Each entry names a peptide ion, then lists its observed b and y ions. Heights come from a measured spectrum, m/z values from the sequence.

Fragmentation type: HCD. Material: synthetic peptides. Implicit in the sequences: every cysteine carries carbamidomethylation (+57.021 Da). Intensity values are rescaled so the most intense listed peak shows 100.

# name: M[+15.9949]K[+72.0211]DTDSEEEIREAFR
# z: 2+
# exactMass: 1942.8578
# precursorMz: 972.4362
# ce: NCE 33
175.119 : 21 (y1);
322.187 : 5 (y2);
348.159 : 7 (b2);
393.224 : 12 (y3);
460.751 : 4 (y7++);
463.186 : 2 (b3);
522.267 : 10 (y4);
525.272 : 7 (y8++);
564.233 : 1 (b4);
589.794 : 2 (y9++);
633.310 : 100 (y10++);
679.260 : 3 (b5);
690.823 : 6 (y11++);
741.347 : 70 (y12++);
791.452 : 8 (y6);
798.860 : 9 (y13++);
811.846 : 2 (b13++);
898.919 : 9 (y14++);
920.495 : 4 (y7);
1049.537 : 3 (y8);
1153.420 : 2 (b9);
1265.612 : 4 (y10);
1622.685 : 2 (b13);
1769.753 : 2 (b14)
$$$$

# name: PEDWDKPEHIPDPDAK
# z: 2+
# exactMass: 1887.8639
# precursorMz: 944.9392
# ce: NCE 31
147.113 : 17 (y1);
218.150 : 50 (y2);
227.103 : 4 (b2);
333.177 : 5 (y3);
342.130 : 4 (b3);
430.230 : 100 (y4);
446.730 : 6 (y8++);
511.251 : 3 (y9++);
528.209 : 1 (b4);
545.257 : 5 (y5);
559.777 : 5 (y10++);
642.309 : 38 (y6);
643.236 : 6 (b5);
755.393 : 6 (y7);
771.331 : 2 (b6);
868.384 : 2 (b7);
1118.548 : 14 (y10)
$$$$

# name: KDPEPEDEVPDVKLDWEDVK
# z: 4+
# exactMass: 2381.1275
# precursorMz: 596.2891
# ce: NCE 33
147.113 : 41 (y1);
244.129 : 18 (b2);
246.181 : 52 (y2);
406.177 : 8 (b7++);
448.566 : 7 (y11+++);
470.225 : 50 (b4);
566.306 : 23 (y9++);
623.819 : 10 (y10++);
672.346 : 100 (y11++);
676.330 : 13 (y5);
696.320 : 10 (b6);
791.357 : 21 (y6);
811.347 : 11 (b7);
904.441 : 24 (y7);
940.389 : 64 (b8);
1032.536 : 10 (y8);
1131.604 : 10 (y9);
1343.684 : 10 (y11)
$$$$

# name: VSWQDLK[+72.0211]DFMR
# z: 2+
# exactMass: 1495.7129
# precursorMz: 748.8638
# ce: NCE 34
175.119 : 24 (y1);
187.108 : 8 (b2);
306.159 : 8 (y2);
373.187 : 2 (b3);
384.689 : 2 (y5++);
453.228 : 38 (y3);
568.255 : 35 (y4);
616.273 : 2 (b5);
655.814 : 1 (y9++);
768.371 : 44 (y5);
881.455 : 51 (y6);
996.482 : 100 (y7);
1124.541 : 64 (y8);
1310.620 : 15 (y9);
1397.652 : 13 (y10)
$$$$

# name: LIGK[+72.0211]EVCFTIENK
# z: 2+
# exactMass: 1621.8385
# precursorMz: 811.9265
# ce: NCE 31
147.113 : 89 (y1);
227.175 : 75 (b2);
261.156 : 100 (y2);
284.197 : 34 (b3);
390.198 : 60 (y3);
484.313 : 24 (b4);
503.282 : 77 (y4);
560.789 : 8 (b9++);
604.330 : 82 (y5);
613.356 : 66 (b5);
681.852 : 3 (b11++);
698.842 : 19 (y11++);
712.424 : 13 (b6);
751.398 : 65 (y6);
1010.498 : 10 (y8);
1339.656 : 2 (y10);
1396.678 : 21 (y11)
$$$$

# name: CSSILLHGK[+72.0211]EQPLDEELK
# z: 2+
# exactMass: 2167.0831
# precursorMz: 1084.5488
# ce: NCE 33
147.113 : 47 (y1);
260.197 : 75 (y2);
389.239 : 20 (y3);
518.282 : 56 (y4);
633.309 : 43 (y5);
746.393 : 11 (y6);
747.875 : 22 (y12++);
843.446 : 100 (y7);
868.435 : 38 (b8);
971.504 : 11 (y8);
1100.547 : 15 (y9);
1300.663 : 12 (y10);
1357.685 : 57 (y11);
1494.743 : 54 (y12);
1607.828 : 19 (y13)
$$$$

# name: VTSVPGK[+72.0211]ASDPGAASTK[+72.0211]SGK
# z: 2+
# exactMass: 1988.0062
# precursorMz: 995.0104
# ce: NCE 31
147.113 : 2 (y1);
201.123 : 14 (b2);
204.134 : 4 (y2);
288.155 : 11 (b3);
291.166 : 9 (y3);
488.259 : 1 (y10++);
491.282 : 4 (y4);
592.330 : 2 (y5);
679.362 : 14 (y6);
724.865 : 2 (y14++);
741.414 : 2 (b7);
750.399 : 10 (y7);
801.902 : 82 (y16++);
812.451 : 1 (b8);
821.436 : 6 (y8);
851.436 : 7 (y17++);
878.458 : 6 (y9);
975.511 : 100 (y10);
1090.537 : 5 (y11);
1111.563 : 1 (b11);
1177.570 : 23 (y12);
1248.607 : 22 (y13);
1448.723 : 1 (y14);
1498.738 : 1 (b16);
1505.744 : 2 (y15);
1602.797 : 33 (y16);
1701.865 : 1 (y17)
$$$$

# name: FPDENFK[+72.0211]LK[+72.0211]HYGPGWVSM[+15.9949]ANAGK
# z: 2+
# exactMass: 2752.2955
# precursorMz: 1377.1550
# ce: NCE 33
147.113 : 37 (y1);
204.134 : 55 (y2);
275.171 : 56 (y3);
360.155 : 20 (b3);
389.214 : 58 (y4);
460.251 : 100 (y5);
603.241 : 88 (b5);
694.319 : 87 (y7);
750.309 : 53 (b6);
793.387 : 31 (y8);
950.425 : 28 (b7);
1133.541 : 39 (y11);
1190.562 : 61 (y12);
1353.626 : 26 (y13);
1400.684 : 84 (b10);
1490.685 : 34 (y14);
1563.748 : 48 (b11);
1620.769 : 34 (b12)
$$$$

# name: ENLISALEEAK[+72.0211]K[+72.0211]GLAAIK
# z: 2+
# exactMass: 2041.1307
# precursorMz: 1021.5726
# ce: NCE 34
147.113 : 16 (y1);
244.093 : 100 (b2);
260.197 : 13 (y2);
331.234 : 15 (y3);
357.177 : 70 (b3);
402.271 : 24 (y4);
470.261 : 3 (b4);
515.355 : 5 (y5);
572.377 : 40 (y6);
628.330 : 8 (b6);
772.493 : 26 (y7);
972.609 : 19 (y8);
1043.646 : 24 (y9);
1172.688 : 20 (y10);
1301.731 : 30 (y11);
1414.815 : 25 (y12);
1485.852 : 12 (y13);
1572.884 : 39 (y14);
1685.968 : 5 (y15)
$$$$

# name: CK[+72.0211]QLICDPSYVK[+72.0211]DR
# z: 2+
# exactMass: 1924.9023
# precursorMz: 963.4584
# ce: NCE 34
175.119 : 17 (y1);
290.146 : 2 (y2);
490.262 : 8 (y3);
589.330 : 5 (y4);
669.297 : 1 (b10++);
752.394 : 3 (y5);
839.426 : 2 (y6);
936.479 : 100 (y7);
1051.505 : 10 (y8)
$$$$